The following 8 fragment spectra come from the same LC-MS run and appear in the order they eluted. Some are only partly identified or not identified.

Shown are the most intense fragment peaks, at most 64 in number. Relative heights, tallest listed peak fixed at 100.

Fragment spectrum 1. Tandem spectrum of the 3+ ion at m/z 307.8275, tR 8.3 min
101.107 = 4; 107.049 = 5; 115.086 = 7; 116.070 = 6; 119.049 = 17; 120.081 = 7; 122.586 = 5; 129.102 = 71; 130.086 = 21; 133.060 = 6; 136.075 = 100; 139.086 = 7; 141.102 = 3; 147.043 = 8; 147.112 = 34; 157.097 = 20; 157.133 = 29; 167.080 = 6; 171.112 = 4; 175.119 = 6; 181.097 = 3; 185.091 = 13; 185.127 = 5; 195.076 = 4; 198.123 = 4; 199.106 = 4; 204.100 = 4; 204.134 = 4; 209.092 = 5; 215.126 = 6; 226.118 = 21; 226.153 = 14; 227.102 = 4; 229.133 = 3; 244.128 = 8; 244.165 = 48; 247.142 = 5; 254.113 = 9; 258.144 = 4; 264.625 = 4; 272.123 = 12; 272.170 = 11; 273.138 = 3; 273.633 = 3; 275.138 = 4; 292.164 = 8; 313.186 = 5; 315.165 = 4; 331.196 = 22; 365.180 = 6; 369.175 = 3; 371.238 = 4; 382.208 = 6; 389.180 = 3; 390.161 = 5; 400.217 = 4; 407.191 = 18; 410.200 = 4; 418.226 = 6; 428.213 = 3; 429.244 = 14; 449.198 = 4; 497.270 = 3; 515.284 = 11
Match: YKDP[Oxidation]ASPK (prob. 0.40)
Peak identities:
101.107 = 4 [imm. K]; 107.049 = 5 [none]; 115.086 = 7 [none]; 116.070 = 6 [none]; 119.049 = 17 [none]; 120.081 = 7 [none]; 122.586 = 5 [y2(2+)]; 129.102 = 71 [y1-H2O]; 130.086 = 21 [y1-NH3]; 133.060 = 6 [none]; 136.075 = 100 [imm. Y]; 139.086 = 7 [none]; 141.102 = 3 [none]; 147.043 = 8 [none]; 147.112 = 34 [y1]; 157.097 = 20 [y3-H2O(2+)]; 157.133 = 29 [none]; 167.080 = 6 [none]; 171.112 = 4 [none]; 175.119 = 6 [none]; 181.097 = 3 [none]; 185.091 = 13 [internal P[Oxidation]A]; 185.127 = 5 [none]; 195.076 = 4 [none]; 198.123 = 4 [none]; 199.106 = 4 [none]; 204.100 = 4 [b3(2+)]; 204.134 = 4 [none]; 209.092 = 5 [none]; 215.126 = 6 [none]; 226.118 = 21 [none]; 226.153 = 14 [y2-H2O]; 227.102 = 4 [none]; 229.133 = 3 [none]; 244.128 = 8 [internal KD]; 244.165 = 48 [y2]; 247.142 = 5 [none]; 254.113 = 9 [internal P[Oxidation]AS-H2O]; 258.144 = 4 [y5(2+)]; 264.625 = 4 [none]; 272.123 = 12 [internal P[Oxidation]AS]; 272.170 = 11 [none]; 273.138 = 3 [none]; 273.633 = 3 [none]; 275.138 = 4 [b2-NH3]; 292.164 = 8 [b2]; 313.186 = 5 [y3-H2O]; 315.165 = 4 [none]; 331.196 = 22 [y3]; 365.180 = 6 [none]; 369.175 = 3 [internal P[Oxidation]ASP]; 371.238 = 4 [none]; 382.208 = 6 [none]; 389.180 = 3 [b3-H2O]; 390.161 = 5 [b3-NH3]; 400.217 = 4 [none]; 407.191 = 18 [b3]; 410.200 = 4 [none]; 418.226 = 6 [none]; 428.213 = 3 [internal KDP[Oxidation]A]; 429.244 = 14 [none]; 449.198 = 4 [none]; 497.270 = 3 [y5-H2O]; 515.284 = 11 [y5]

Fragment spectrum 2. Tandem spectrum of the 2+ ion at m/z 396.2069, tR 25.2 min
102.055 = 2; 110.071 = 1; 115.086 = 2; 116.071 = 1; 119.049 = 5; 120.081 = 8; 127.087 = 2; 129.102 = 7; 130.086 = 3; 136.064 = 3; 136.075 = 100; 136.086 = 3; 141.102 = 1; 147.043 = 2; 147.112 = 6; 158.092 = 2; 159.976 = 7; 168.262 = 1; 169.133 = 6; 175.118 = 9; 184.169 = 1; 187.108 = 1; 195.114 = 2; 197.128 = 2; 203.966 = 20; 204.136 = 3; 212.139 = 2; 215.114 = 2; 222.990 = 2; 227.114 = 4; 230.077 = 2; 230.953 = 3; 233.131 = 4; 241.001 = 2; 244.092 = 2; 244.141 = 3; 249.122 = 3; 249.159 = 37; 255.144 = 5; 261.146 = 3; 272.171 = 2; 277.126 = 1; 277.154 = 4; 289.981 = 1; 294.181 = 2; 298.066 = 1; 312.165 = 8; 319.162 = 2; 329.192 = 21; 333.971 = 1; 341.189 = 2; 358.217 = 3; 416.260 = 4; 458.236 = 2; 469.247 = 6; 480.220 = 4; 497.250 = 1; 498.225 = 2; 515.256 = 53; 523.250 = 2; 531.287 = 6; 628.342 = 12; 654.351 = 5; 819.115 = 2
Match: no peptide assigned

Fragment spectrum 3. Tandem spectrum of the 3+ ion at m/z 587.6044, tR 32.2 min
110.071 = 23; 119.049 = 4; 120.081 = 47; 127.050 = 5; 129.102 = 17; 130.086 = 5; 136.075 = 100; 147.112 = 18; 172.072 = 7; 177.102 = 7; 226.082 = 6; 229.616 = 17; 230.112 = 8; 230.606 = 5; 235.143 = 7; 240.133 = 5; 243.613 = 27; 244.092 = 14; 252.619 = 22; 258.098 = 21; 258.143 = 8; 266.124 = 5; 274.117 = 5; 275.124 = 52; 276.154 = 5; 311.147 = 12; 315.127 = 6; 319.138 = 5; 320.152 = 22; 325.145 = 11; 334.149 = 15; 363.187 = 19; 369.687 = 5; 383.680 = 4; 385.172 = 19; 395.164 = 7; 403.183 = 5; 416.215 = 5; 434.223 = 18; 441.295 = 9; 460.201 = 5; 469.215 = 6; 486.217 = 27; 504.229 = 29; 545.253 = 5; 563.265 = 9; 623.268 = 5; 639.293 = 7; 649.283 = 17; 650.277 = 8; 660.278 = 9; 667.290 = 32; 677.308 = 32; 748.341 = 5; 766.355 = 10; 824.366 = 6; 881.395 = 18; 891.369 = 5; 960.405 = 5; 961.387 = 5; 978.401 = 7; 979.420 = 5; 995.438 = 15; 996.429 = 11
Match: unidentified

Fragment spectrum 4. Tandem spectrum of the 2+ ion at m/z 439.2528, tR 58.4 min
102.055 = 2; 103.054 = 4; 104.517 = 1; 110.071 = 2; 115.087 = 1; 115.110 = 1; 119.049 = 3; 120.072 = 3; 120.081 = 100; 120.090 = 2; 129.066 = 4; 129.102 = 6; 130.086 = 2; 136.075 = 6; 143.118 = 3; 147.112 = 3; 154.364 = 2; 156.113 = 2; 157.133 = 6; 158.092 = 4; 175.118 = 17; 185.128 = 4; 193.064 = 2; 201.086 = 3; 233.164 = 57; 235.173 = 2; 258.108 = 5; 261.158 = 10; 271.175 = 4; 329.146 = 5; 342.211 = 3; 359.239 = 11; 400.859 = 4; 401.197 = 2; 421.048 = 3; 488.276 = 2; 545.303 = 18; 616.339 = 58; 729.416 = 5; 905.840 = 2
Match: FLAGEALR picked at isotope +1 (prob. 0.99)
Mods: none | Theoretical neutral mass: 875.4865 Da | Stretches of unproven order: A6-L7
Peak identities:
102.055 = 2 [imm. E]; 103.054 = 4 [none]; 104.517 = 1 [none]; 110.071 = 2 [none]; 115.087 = 1 [none]; 115.110 = 1 [none]; 119.049 = 3 [none]; 120.072 = 3 [none]; 120.081 = 100 [imm. F]; 120.090 = 2 [none]; 129.066 = 4 [internal AG]; 129.102 = 6 [none]; 130.086 = 2 [none]; 136.075 = 6 [none]; 143.118 = 3 [none]; 147.112 = 3 [none]; 154.364 = 2 [none]; 156.113 = 2 [none]; 157.133 = 6 [internal LA-CO]; 158.092 = 4 [y1-NH3]; 175.118 = 17 [y1]; 185.128 = 4 [internal LA]; 193.064 = 2 [none]; 201.086 = 3 [internal EA]; 233.164 = 57 [a2]; 235.173 = 2 [none]; 258.108 = 5 [internal AGE]; 261.158 = 10 [b2]; 271.175 = 4 [y2-NH3]; 329.146 = 5 [internal AGEA]; 342.211 = 3 [y3-NH3]; 359.239 = 11 [y3]; 400.859 = 4 [none]; 401.197 = 2 [none]; 421.048 = 3 [none]; 488.276 = 2 [y4]; 545.303 = 18 [y5]; 616.339 = 58 [y6]; 729.416 = 5 [y7]; 905.840 = 2 [none]

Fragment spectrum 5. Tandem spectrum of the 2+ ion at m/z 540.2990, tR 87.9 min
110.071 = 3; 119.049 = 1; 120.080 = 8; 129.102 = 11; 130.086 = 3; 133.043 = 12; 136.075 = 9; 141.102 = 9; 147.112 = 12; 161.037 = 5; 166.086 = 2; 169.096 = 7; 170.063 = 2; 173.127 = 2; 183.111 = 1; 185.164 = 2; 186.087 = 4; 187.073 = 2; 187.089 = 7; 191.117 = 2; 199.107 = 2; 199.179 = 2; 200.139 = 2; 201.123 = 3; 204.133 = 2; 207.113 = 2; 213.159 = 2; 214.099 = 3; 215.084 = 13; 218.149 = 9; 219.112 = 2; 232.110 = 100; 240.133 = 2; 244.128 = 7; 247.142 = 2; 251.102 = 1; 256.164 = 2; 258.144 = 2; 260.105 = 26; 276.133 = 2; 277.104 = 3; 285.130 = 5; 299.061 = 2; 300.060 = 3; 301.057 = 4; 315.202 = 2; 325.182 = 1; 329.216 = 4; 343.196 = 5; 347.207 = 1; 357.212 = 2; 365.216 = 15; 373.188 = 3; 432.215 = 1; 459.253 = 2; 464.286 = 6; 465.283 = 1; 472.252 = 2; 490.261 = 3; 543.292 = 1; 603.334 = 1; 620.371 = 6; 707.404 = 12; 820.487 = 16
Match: C[Carbamidomethyl]VLSGVVFAK (prob. 0.99)
Mods: carbamidomethylation on C1 | Theoretical neutral mass: 1078.5845 Da | Stretches of unproven order: C1-V2, G5-V6
Peak identities:
110.071 = 3 [none]; 119.049 = 1 [none]; 120.080 = 8 [imm. F]; 129.102 = 11 [y1-H2O]; 130.086 = 3 [y1-NH3]; 133.043 = 12 [a1]; 136.075 = 9 [none]; 141.102 = 9 [none]; 147.112 = 12 [y1]; 161.037 = 5 [none]; 166.086 = 2 [none]; 169.096 = 7 [none]; 170.063 = 2 [none]; 173.127 = 2 [none]; 183.111 = 1 [none]; 185.164 = 2 [internal VL-CO]; 186.087 = 4 [none]; 187.073 = 2 [none]; 187.089 = 7 [none]; 191.117 = 2 [internal FA-CO]; 199.107 = 2 [none]; 199.179 = 2 [none]; 200.139 = 2 [y2-H2O]; 201.123 = 3 [y2-NH3]; 204.133 = 2 [none]; 207.113 = 2 [none]; 213.159 = 2 [internal VL]; 214.099 = 3 [none]; 215.084 = 13 [none]; 218.149 = 9 [y2]; 219.112 = 2 [internal FA]; 232.110 = 100 [a2]; 240.133 = 2 [internal LSG-H2O]; 244.128 = 7 [internal SGV]; 247.142 = 2 [internal VF]; 251.102 = 1 [none]; 256.164 = 2 [internal GVV]; 258.144 = 2 [internal LSG]; 260.105 = 26 [b2]; 276.133 = 2 [none]; 277.104 = 3 [none]; 285.130 = 5 [none]; 299.061 = 2 [none]; 300.060 = 3 [none]; 301.057 = 4 [none]; 315.202 = 2 [none]; 325.182 = 1 [none]; 329.216 = 4 [none]; 343.196 = 5 [internal SGVV]; 347.207 = 1 [y3-H2O]; 357.212 = 2 [internal VLSG]; 365.216 = 15 [y3]; 373.188 = 3 [b3]; 432.215 = 1 [none]; 459.253 = 2 [none]; 464.286 = 6 [y4]; 465.283 = 1 [none]; 472.252 = 2 [none]; 490.261 = 3 [none]; 543.292 = 1 [none]; 603.334 = 1 [none]; 620.371 = 6 [y6]; 707.404 = 12 [y7]; 820.487 = 16 [y8]

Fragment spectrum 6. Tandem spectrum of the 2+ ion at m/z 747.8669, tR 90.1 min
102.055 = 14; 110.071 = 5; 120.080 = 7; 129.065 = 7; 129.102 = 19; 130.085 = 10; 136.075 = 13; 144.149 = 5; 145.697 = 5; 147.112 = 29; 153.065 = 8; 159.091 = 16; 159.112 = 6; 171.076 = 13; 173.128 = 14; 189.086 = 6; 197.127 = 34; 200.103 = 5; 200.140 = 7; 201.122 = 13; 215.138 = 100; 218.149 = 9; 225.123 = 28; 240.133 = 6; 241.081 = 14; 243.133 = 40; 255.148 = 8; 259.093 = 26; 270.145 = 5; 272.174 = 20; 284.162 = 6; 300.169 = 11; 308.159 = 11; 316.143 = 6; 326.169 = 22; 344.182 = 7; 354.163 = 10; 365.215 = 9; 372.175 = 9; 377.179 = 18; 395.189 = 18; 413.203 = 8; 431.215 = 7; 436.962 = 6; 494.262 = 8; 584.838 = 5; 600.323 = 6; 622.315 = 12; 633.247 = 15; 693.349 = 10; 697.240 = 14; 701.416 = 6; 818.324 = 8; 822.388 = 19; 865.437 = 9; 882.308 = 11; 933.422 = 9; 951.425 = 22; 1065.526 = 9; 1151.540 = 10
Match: unidentified

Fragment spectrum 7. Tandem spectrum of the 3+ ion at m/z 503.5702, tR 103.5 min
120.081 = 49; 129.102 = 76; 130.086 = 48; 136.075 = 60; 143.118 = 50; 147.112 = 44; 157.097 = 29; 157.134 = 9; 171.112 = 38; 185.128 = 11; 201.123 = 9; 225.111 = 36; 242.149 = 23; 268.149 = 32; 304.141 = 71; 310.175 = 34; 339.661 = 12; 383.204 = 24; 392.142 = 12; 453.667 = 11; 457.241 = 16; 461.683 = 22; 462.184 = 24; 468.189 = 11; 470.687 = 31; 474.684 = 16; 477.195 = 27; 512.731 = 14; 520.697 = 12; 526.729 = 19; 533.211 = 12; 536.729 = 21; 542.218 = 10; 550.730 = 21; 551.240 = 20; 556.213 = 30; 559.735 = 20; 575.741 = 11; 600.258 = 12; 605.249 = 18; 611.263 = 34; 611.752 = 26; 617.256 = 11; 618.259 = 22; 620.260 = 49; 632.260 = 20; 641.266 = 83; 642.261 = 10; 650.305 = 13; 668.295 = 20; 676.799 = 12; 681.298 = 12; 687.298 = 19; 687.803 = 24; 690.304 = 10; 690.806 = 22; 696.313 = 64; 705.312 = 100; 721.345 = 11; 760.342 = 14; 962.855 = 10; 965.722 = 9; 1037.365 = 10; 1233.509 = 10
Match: KGEILESM[Oxidation]EKYK + a calcium ion in place of two protons (+37.947 Da) (site open) (prob. 0.35); else GLKAM[Oxidation]SRYDC[Carbamidomethyl]YK picked at isotope +1 (prob. 0.20)
Different peptides fit this precursor.
Peak identities, assuming the first:
120.081 = 49 [none]; 129.102 = 76 [y1-H2O]; 130.086 = 48 [y1-NH3]; 136.075 = 60 [imm. Y]; 143.118 = 50 [none]; 147.112 = 44 [y1]; 157.097 = 29 [none]; 157.134 = 9 [none]; 171.112 = 38 [none]; 185.128 = 11 [none]; 201.123 = 9 [none]; 225.111 = 36 [none]; 242.149 = 23 [none]; 268.149 = 32 [none]; 304.141 = 71 [none]; 310.175 = 34 [y2]; 339.661 = 12 [none]; 383.204 = 24 [none]; 392.142 = 12 [none]; 453.667 = 11 [none]; 457.241 = 16 [none]; 461.683 = 22 [none]; 462.184 = 24 [none]; 468.189 = 11 [none]; 470.687 = 31 [none]; 474.684 = 16 [none]; 477.195 = 27 [none]; 512.731 = 14 [none]; 520.697 = 12 [none]; 526.729 = 19 [none]; 533.211 = 12 [none]; 536.729 = 21 [none]; 542.218 = 10 [none]; 550.730 = 21 [none]; 551.240 = 20 [none]; 556.213 = 30 [none]; 559.735 = 20 [none]; 575.741 = 11 [none]; 600.258 = 12 [b10(2+)]; 605.249 = 18 [y4]; 611.263 = 34 [none]; 611.752 = 26 [none]; 617.256 = 11 [none]; 618.259 = 22 [none]; 620.260 = 49 [none]; 632.260 = 20 [none]; 641.266 = 83 [none]; 642.261 = 10 [none]; 650.305 = 13 [none]; 668.295 = 20 [none]; 676.799 = 12 [none]; 681.298 = 12 [none]; 687.298 = 19 [none]; 687.803 = 24 [none]; 690.304 = 10 [none]; 690.806 = 22 [y11(2+)]; 696.313 = 64 [none]; 705.312 = 100 [none]; 721.345 = 11 [none]; 760.342 = 14 [none]; 962.855 = 10 [none]; 965.722 = 9 [none]; 1037.365 = 10 [none]; 1233.509 = 10 [none]

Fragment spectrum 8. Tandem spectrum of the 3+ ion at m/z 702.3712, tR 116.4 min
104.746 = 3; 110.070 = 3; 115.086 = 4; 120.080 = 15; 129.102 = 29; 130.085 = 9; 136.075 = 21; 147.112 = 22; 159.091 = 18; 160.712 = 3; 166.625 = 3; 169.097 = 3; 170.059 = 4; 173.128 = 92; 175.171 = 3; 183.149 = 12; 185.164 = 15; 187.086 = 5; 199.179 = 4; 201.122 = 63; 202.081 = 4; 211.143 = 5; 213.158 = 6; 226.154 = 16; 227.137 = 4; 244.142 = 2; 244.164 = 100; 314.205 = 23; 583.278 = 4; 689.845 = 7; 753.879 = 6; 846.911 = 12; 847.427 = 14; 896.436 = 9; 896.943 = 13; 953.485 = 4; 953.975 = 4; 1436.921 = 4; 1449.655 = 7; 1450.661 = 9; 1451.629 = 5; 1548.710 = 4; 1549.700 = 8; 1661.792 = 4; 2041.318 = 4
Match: SLIVWQLTRD[Methyl]DSNYGVPK (prob. 0.15); else SLIVWQLTRDD[Methyl]SNYGVPK (prob. 0.15); else SLIVWQLTR[Methyl]DDSNYGVPK (prob. 0.10)
Localization is not certain.
Peak identities, assuming the first:
104.746 = 3 [none]; 110.070 = 3 [none]; 115.086 = 4 [none]; 120.080 = 15 [none]; 129.102 = 29 [y1-H2O]; 130.085 = 9 [y1-NH3]; 136.075 = 21 [imm. Y]; 147.112 = 22 [y1]; 159.091 = 18 [imm. W]; 160.712 = 3 [none]; 166.625 = 3 [none]; 169.097 = 3 [none]; 170.059 = 4 [none]; 173.128 = 92 [a2]; 175.171 = 3 [none]; 183.149 = 12 [none]; 185.164 = 15 [internal IV-CO]; 187.086 = 5 [none]; 199.179 = 4 [none]; 201.122 = 63 [b2]; 202.081 = 4 [internal SN]; 211.143 = 5 [none]; 213.158 = 6 [internal IV]; 226.154 = 16 [y2-H2O]; 227.137 = 4 [y2-NH3]; 244.142 = 2 [none]; 244.164 = 100 [y2]; 314.205 = 23 [b3]; 583.278 = 4 [none]; 689.845 = 7 [y12(2+)]; 753.879 = 6 [y13(2+)]; 846.911 = 12 [y14(2+)]; 847.427 = 14 [none]; 896.436 = 9 [none]; 896.943 = 13 [none]; 953.485 = 4 [none]; 953.975 = 4 [none]; 1436.921 = 4 [none]; 1449.655 = 7 [none]; 1450.661 = 9 [none]; 1451.629 = 5 [none]; 1548.710 = 4 [none]; 1549.700 = 8 [none]; 1661.792 = 4 [none]; 2041.318 = 4 [none]

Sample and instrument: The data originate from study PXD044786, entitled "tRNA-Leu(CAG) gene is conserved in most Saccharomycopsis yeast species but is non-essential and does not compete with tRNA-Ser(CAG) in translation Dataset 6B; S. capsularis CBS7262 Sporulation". The sample was taken from Saccharomycopsis capsularis. Cells scraped from YM agar after 24 days at 25°C; PreOmics iST lysis and LysC/trypsin digestion, with or without iST pseudo-fractionation; nanoLC C18 with 60 or 180 min gradient; Q Exactive DDA top-12 HCD. Protein digestion was performed with trypsin. Spectra from Q Exactive, fragmentation method HCD.